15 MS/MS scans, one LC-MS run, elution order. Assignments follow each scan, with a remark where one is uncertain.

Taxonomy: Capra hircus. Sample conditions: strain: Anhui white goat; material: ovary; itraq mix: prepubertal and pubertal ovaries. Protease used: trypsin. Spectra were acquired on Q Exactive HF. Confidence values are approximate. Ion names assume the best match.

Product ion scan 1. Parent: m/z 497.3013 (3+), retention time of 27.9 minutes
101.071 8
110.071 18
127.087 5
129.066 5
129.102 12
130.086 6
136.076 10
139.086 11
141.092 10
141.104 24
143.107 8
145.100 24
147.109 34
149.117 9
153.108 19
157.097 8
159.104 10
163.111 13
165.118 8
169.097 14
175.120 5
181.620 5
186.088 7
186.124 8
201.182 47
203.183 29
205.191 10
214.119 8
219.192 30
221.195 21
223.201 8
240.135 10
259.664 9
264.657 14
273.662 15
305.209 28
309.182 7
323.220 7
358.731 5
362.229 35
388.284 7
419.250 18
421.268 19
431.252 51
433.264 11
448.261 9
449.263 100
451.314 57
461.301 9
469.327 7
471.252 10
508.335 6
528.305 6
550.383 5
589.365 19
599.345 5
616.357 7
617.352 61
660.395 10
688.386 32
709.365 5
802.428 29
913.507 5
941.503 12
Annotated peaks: no assignments
Match: none found
Precursor neutral mass: 1488.882 Da

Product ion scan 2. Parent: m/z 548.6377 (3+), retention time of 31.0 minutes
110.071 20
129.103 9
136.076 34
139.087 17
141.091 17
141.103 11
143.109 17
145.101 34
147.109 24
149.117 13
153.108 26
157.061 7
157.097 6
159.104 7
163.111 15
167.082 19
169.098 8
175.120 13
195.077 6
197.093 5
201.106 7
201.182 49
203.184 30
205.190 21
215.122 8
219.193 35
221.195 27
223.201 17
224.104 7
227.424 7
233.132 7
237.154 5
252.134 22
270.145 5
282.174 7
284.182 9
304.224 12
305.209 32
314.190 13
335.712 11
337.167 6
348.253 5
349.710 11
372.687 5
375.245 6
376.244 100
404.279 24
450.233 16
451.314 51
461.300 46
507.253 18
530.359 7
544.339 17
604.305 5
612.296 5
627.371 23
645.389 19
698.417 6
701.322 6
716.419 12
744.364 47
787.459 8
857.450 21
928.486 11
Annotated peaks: 175.120 = y1 | 224.104 = int S(-18.01)PG | 252.134 = int PAT-H2O | 270.145 = int PAT | 337.167 = y7 2+ | 348.253 = a1 | 372.687 = y8 2+ | 376.244 = b1 | 450.233 = y4 | 507.253 = y5 | 544.339 = b3 | 604.305 = y6 | 627.371 = b4-H2O | 645.389 = b4 | 698.417 = b5-H2O | 716.419 = b5 | 744.364 = y8 | 787.459 = b6 | 857.450 = y9 | 928.486 = y10
Match: (+304.21)-APATAALAS(-18.01)PGSTSR
Confidence: 0.90
Matched intensity: 33% | Backbone bonds with an ion: 11 of 14 | Precursor neutral mass: 1642.891 Da

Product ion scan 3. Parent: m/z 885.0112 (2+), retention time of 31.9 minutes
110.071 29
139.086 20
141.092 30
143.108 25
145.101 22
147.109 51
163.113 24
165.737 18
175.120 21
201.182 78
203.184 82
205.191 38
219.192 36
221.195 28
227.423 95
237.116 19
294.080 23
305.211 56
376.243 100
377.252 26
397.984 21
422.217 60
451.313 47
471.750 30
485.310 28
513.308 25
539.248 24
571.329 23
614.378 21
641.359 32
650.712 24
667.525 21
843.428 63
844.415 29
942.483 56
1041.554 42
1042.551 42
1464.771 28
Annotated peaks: 110.071 = immonium H | 305.211 = intact tag | 376.243 = b1 | 422.217 = b6 2+ | 451.313 = y1 | 471.750 = b7 2+ | 485.310 = a2 | 513.308 = b2 | 614.378 = y2 | 641.359 = b4 | 843.428 = b6 | 942.483 = b7 | 1041.554 = b8 | 1042.551 = b8 isotope
Match: (+304.21)-AHGASDVVLYK(+304.21) as its M+1 isotope
Confidence: 0.99
Matched intensity: 44% | Backbone bonds with an ion: 8 of 10 | Precursor neutral mass: 1768.008 Da (M+1 peak)

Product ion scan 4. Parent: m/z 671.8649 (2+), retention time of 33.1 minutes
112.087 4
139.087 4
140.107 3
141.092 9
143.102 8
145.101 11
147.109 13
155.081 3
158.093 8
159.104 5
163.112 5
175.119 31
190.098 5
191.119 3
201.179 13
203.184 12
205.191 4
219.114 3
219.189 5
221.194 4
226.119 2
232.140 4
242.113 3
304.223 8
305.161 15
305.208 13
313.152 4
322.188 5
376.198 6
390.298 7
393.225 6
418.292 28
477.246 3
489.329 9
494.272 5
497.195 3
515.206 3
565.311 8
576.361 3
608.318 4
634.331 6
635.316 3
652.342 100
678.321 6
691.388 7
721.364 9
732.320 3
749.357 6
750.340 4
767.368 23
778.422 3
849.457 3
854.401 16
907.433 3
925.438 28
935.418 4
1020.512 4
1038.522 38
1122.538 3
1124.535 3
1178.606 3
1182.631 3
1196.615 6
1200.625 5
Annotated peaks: 112.087 = immonium R-NH3 | 158.093 = y1-NH3 | 175.119 = y1 | 191.119 = int AF-CO | 219.114 = int AF | 305.161 = y2-NH3 | 322.188 = y2 | 376.198 = y3-NH3 | 390.298 = a1 | 393.225 = y3 | 418.292 = b1 | 477.246 = y4-NH3 | 489.329 = b2 | 494.272 = y4 | 565.311 = y5 | 576.361 = b3 | 634.331 = y6-H2O | 635.316 = y6-NH3 | 652.342 = y6 | 691.388 = b4 | 749.357 = y7-H2O | 750.340 = y7-NH3 | 767.368 = y7 | 778.422 = b5 | 849.457 = b6 | 854.401 = y8 | 907.433 = y9-H2O | 925.438 = y9
Match: (+304.21)-IASN(+0.98)SATAFR
Confidence: 0.99
Matched intensity: 60% | Backbone bonds with an ion: 9 of 9 | Precursor neutral mass: 1341.715 Da

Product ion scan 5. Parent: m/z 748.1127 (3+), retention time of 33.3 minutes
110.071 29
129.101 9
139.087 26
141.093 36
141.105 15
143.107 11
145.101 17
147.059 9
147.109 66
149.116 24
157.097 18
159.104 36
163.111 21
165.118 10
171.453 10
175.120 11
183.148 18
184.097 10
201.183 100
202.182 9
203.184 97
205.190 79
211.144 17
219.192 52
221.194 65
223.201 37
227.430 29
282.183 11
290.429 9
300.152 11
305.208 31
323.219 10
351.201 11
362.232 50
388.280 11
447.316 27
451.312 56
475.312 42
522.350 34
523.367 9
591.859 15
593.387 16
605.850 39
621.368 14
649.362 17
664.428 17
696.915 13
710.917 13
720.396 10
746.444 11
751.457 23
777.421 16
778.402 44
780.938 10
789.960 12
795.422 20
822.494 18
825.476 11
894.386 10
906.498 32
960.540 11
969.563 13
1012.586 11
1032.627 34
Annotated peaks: 362.232 = b1 | 447.316 = a2 | 451.312 = y1 | 475.312 = b2 | 522.350 = y2 | 593.387 = y3 | 605.850 = b5 2+ | 621.368 = a3 | 649.362 = b3 | 664.428 = y4 | 710.917 = b7 2+ | 746.444 = b8 2+ | 751.457 = y5 | 778.402 = b4 | 780.938 = b9-H2O 2+ | 789.960 = b9 2+ | 822.494 = y6 | 825.476 = b10 2+ | 1032.627 = y8
Match: (+304.21)-GLC(+71.04)EK(+304.21)PLASAAAK(+304.21)
Confidence: 0.90
Matched intensity: 31% | Backbone bonds with an ion: 11 of 12 | Precursor neutral mass: 2241.316 Da

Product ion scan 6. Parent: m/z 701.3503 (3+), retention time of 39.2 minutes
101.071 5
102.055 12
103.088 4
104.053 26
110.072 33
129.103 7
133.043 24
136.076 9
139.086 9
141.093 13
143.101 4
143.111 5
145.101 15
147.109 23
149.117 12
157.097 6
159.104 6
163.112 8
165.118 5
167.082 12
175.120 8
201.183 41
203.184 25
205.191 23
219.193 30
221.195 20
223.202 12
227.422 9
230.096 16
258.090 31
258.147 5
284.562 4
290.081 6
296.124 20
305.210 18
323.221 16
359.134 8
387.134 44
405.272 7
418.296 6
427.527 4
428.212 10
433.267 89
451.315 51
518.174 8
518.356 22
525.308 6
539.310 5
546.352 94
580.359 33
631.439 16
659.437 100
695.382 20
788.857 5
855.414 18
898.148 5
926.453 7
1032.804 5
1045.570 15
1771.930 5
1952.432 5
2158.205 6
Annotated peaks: 101.071 = immonium Q | 102.055 = immonium E | 104.053 = immonium M | 133.043 = immonium C(cam) | 230.096 = int PC(+57.02)-CO | 258.090 = int PC(+57.02) | 290.081 = int C(+57.02)E | 305.210 = intact tag | 387.134 = int PC(+57.02)E | 405.272 = a1 | 428.212 = y4 2+ | 433.267 = b1 | 451.315 = y1 | 518.174 = int PC(+57.02)EM | 518.356 = a2 | 546.352 = b2 | 580.359 = y2 | 631.439 = a3 | 659.437 = b3 | 695.382 = y3 | 855.414 = y4 | 926.453 = y5 | 1045.570 = b6
Match: (+304.21)-QLLPC(+57.02)EMAC(+57.02)N(+0.98)EK(+304.21)
Confidence: 0.99
Matched intensity: 60% | Backbone bonds with an ion: 9 of 11 | Precursor neutral mass: 2101.029 Da

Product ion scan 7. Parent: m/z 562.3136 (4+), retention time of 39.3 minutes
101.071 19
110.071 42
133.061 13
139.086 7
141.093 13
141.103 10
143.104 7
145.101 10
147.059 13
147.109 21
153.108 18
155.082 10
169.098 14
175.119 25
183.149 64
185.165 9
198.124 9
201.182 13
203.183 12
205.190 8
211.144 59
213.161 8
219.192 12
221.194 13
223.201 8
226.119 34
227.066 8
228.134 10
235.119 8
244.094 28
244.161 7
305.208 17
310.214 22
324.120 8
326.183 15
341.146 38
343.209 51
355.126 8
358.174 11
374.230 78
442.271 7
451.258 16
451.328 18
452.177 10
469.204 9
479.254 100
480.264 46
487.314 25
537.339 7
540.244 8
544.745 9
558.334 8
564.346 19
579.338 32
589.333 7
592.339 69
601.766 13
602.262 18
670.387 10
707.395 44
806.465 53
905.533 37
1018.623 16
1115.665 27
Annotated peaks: 101.071 = immonium Q | 110.071 = immonium H | 141.103 = int AP-CO | 169.098 = int AP | 175.119 = y1 | 183.149 = int LP-CO | 185.165 = int LV-CO | 198.124 = int PQ-CO | 211.144 = int LP | 213.161 = int LV | 226.119 = int PQ | 228.134 = int VQ | 235.119 = int HP | 244.094 = int QD | 310.214 = int PLV | 326.183 = y3-NH3 | 341.146 = int PQD | 343.209 = y3 | 451.258 = a1 | 469.204 = int PQDQ | 479.254 = b1 | 480.264 = y4 | 537.339 = int PLVVQ | 540.244 = int PQDQA | 558.334 = y10 2+ | 564.346 = a2 | 579.338 = y5 | 592.339 = b2 | 707.395 = y6 | 806.465 = y7 | 905.533 = y8 | 1018.623 = y9 | 1115.665 = y10
Match: (+304.21)-C(+71.04)LPQDQAPLVVQVHPAR
Confidence: 0.90
Matched intensity: 69% | Backbone bonds with an ion: 11 of 16 | Precursor neutral mass: 2245.225 Da

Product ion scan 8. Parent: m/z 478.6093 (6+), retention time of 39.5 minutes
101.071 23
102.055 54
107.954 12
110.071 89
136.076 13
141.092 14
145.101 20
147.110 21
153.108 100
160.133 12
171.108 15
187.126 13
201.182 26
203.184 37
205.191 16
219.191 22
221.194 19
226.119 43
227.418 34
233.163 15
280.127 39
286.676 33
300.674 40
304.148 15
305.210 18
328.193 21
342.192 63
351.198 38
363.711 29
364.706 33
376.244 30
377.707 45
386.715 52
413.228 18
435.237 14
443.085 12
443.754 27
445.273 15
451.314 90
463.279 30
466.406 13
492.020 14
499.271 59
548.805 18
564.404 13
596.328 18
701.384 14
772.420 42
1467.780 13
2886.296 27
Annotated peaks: 101.071 = immonium Q | 102.055 = immonium E | 110.071 = immonium H | 226.119 = int PQ | 300.674 = b3 2+ | 305.210 = intact tag | 342.192 = b4-H2O 2+ | 351.198 = b4 2+ | 376.244 = b1 | 377.707 = b5-H2O 2+ | 386.715 = b5 2+ | 435.237 = b6 2+ | 445.273 = b2-H2O | 451.314 = y1 | 463.279 = b2 | 499.271 = b7 2+ | 548.805 = b8 2+ | 564.404 = y2 | 596.328 = b9-H2O 2+ | 701.384 = b4 | 772.420 = b5
Match: (+304.21)-ASHTAPQVLFSHREPPLELK(+304.21) as its M+1 isotope
Confidence: 0.99
Matched intensity: 54% | Backbone bonds with an ion: 10 of 19 | Precursor neutral mass: 2865.612 Da (M+1 peak)

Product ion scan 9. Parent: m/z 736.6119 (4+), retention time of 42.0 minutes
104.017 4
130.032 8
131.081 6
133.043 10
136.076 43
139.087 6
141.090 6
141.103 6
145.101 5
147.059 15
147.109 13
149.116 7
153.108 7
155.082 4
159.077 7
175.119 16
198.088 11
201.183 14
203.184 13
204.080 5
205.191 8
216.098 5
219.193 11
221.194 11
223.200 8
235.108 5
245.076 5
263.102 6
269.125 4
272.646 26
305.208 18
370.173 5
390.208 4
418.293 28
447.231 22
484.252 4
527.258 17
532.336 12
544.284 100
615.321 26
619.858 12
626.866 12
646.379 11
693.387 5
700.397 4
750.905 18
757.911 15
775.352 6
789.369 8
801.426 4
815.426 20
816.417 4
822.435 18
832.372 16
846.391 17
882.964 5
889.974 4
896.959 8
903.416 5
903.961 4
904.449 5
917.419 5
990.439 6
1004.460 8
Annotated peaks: 131.081 = int SA-CO | 133.043 = immonium C(cam) | 136.076 = immonium Y | 155.082 = int PG | 159.077 = int SA | 175.119 = y1 | 198.088 = int SQ-H2O | 216.098 = int SQ | 235.108 = int FS | 245.076 = int DE | 263.102 = int FD | 272.646 = y5 2+ | 370.173 = int PGSQ | 390.208 = y3 | 418.293 = b1 | 447.231 = y4 | 527.258 = y5-NH3 | 532.336 = b2 | 544.284 = y5 | 615.321 = y6 | 626.866 = b5 2+ | 646.379 = b3 | 700.397 = b6 2+ | 757.911 = b7 2+ | 775.352 = y7 | 822.435 = b8 2+ | 832.372 = y8 | 903.416 = y9 | 903.961 = b9 2+ | 990.439 = y10
Match: (+304.21)-INNC(+71.04)K(+304.21)FDEYFSAGC(+57.02)APGSQR
Confidence: 0.90
Matched intensity: 61% | Backbone bonds with an ion: 17 of 19 | Precursor neutral mass: 2942.418 Da

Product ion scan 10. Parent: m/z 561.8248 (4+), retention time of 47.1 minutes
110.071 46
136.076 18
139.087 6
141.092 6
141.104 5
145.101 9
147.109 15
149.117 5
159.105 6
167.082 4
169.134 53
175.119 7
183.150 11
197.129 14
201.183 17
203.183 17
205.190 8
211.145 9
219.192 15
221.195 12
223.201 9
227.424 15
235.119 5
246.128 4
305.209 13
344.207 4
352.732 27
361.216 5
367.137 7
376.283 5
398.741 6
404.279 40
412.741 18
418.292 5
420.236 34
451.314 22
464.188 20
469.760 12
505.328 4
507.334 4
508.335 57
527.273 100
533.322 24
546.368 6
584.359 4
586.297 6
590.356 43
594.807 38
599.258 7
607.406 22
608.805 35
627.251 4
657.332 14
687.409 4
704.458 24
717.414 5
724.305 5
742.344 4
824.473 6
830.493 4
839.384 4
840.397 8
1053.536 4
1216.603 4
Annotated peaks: 110.071 = immonium H | 136.076 = immonium Y | 169.134 = int PV-CO | 183.150 = int PL-CO | 197.129 = int PV | 211.145 = int PL | 235.119 = int PH | 305.209 = intact tag | 352.732 = y4 2+ | 367.137 = int HND | 376.283 = a1 | 404.279 = b1 | 412.741 = b4 2+ | 451.314 = y1 | 464.188 = int PHND | 469.760 = b5 2+ | 508.335 = y2 | 527.273 = b6 2+ | 590.356 = b2 | 607.406 = y3 | 608.805 = b7 2+ | 627.251 = int PHNDY | 657.332 = b8 2+ | 687.409 = b3 | 704.458 = y4 | 724.305 = int PHNDYP | 824.473 = b4 | 1053.536 = b6 | 1216.603 = b7
Match: (+304.21)-VWPHNDYPLIPVGK(+304.21) as its M+1 isotope
Confidence: 0.99
Matched intensity: 66% | Backbone bonds with an ion: 12 of 13 | Precursor neutral mass: 2243.270 Da (M+1 peak)

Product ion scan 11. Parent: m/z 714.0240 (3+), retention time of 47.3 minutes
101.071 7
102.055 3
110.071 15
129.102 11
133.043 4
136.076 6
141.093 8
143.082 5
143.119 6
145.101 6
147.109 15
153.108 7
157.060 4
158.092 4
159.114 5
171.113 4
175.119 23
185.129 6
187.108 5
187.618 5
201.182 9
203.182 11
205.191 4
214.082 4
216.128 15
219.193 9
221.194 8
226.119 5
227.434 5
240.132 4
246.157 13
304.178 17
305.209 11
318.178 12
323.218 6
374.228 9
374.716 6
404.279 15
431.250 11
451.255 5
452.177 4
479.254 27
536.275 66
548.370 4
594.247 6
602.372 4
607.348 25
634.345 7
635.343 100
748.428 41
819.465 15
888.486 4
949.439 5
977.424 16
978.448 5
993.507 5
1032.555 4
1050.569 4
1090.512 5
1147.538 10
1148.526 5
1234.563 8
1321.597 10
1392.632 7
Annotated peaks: no assignments
Match: unidentified
Precursor neutral mass: 2139.050 Da

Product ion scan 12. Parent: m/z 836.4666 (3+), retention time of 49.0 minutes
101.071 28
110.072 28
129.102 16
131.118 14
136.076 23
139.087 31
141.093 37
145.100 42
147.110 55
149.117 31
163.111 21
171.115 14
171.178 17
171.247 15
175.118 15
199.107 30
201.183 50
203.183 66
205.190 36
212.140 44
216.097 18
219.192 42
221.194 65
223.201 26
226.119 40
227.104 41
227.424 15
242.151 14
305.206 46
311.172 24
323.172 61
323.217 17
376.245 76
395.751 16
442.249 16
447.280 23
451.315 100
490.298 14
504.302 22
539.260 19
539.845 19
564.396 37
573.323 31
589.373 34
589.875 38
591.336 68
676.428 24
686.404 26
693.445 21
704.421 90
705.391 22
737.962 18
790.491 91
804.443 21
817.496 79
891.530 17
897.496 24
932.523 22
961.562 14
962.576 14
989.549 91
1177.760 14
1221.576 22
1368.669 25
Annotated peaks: 101.071 = immonium Q | 216.097 = int AGS | 376.245 = b1 | 395.751 = y4 2+ | 447.280 = b2 | 451.315 = y1 | 504.302 = b3 | 564.396 = y2 | 573.323 = b4-H2O | 591.336 = b4 | 676.428 = y3-NH3 | 686.404 = b5-H2O | 693.445 = y3 | 704.421 = b5 | 790.491 = y4 | 817.496 = b6 | 891.530 = y5 | 932.523 = b7 | 962.576 = y6 | 989.549 = b8
Match: (+304.21)-AAGSLLN(+0.98)GPPQFSATPEIK(+304.21)
Confidence: 0.90
Matched intensity: 41% | Backbone bonds with an ion: 14 of 18 | Precursor neutral mass: 2506.378 Da

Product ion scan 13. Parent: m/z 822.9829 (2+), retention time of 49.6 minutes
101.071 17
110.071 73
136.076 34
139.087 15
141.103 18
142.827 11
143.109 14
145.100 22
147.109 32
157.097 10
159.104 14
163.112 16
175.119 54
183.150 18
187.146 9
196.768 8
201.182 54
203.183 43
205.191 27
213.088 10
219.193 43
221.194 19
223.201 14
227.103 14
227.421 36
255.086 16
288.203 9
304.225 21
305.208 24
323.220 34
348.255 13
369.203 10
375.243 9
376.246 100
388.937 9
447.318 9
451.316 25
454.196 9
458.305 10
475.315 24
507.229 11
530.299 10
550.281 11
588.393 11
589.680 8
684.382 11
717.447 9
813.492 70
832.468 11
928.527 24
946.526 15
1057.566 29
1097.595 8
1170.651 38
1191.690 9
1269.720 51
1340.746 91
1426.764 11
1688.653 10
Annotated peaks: 175.119 = y1 | 288.203 = y2 | 348.255 = a1 | 376.246 = b1 | 447.318 = a2 | 458.305 = y4 | 475.315 = b2 | 588.393 = b3 | 717.447 = b4 | 813.492 = y8 | 832.468 = b5 | 928.527 = y9 | 946.526 = b6 | 1057.566 = y10 | 1170.651 = y11 | 1269.720 = y12 | 1340.746 = b11-NH3
Match: (+304.21)-AVLEN(+0.98)NLGAAVLR
Confidence: 0.99
Matched intensity: 41% | Backbone bonds with an ion: 9 of 12 | Precursor neutral mass: 1643.951 Da

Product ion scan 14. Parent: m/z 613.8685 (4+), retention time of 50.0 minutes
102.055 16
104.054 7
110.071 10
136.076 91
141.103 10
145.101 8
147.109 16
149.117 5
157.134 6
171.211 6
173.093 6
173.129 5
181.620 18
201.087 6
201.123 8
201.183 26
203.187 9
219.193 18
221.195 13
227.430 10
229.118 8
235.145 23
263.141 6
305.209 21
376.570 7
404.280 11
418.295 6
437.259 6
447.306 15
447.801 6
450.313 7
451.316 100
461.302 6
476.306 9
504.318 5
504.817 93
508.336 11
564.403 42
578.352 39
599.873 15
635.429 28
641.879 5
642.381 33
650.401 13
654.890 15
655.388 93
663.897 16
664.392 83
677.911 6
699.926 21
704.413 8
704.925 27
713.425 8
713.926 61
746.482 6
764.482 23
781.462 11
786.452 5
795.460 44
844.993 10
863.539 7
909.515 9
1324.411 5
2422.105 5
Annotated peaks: 102.055 = immonium E | 136.076 = immonium Y | 173.093 = int AT | 173.129 = int TV-CO | 201.087 = int EA | 201.123 = int TV | 229.118 = int VE | 235.145 = int VY-CO | 263.141 = int VY | 305.209 = intact tag | 404.280 = b1 | 451.316 = y1 | 504.817 = b3 2+ | 564.403 = y2 | 578.352 = b4 2+ | 655.388 = b6-H2O 2+ | 664.392 = b6 2+ | 704.925 = b7-H2O 2+ | 713.926 = b7 2+ | 764.482 = y4 | 786.452 = b8-H2O 2+ | 795.460 = b8 2+ | 844.993 = b9 2+ | 863.539 = y5 | 909.515 = b10 2+
Match: (+304.21)-VK(+304.21)D(+57.02)FATVYVEAIK(+304.21)
Confidence: 0.55
Competing matches: other, 0.45
Precursor neutral mass: 2451.445 Da

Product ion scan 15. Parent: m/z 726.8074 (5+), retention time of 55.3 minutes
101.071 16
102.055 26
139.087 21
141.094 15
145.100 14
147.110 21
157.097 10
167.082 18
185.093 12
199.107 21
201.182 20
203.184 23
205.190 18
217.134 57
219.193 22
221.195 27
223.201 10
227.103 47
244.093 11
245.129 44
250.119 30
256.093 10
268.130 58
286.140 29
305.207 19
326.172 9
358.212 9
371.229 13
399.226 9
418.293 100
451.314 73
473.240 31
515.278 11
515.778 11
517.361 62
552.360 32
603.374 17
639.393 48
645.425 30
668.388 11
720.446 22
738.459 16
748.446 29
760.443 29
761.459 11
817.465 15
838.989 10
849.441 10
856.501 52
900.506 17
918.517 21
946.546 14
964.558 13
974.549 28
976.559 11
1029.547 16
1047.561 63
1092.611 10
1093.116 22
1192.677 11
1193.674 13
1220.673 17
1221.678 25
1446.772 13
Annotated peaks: 101.071 = immonium Q | 102.055 = immonium E | 199.107 = int EP-CO | 217.134 = int PF-CO | 227.103 = int EP | 244.093 = int QD | 245.129 = int PF | 358.212 = int LPF | 418.293 = b1 | 451.314 = y1 | 517.361 = b2 | 552.360 = y2 | 639.393 = y3 | 645.425 = b3 | 720.446 = y4-H2O | 738.459 = y4 | 760.443 = b4 | 817.465 = b5 | 856.501 = y13 2+ | 900.506 = b6-H2O | 918.517 = b6 | 946.546 = y6-H2O | 964.558 = y6 | 1029.547 = b7-H2O | 1047.561 = b7 | 1092.611 = y17 2+ | 1093.116 = y17 2+ isotope
Match: (+304.21)-LVQDGTEPSTLPFLDPNARPLVPEVSTK(+304.21) as its M+1 isotope
Confidence: 0.99
Matched intensity: 57% | Backbone bonds with an ion: 14 of 27 | Precursor neutral mass: 3629.001 Da (M+1 peak)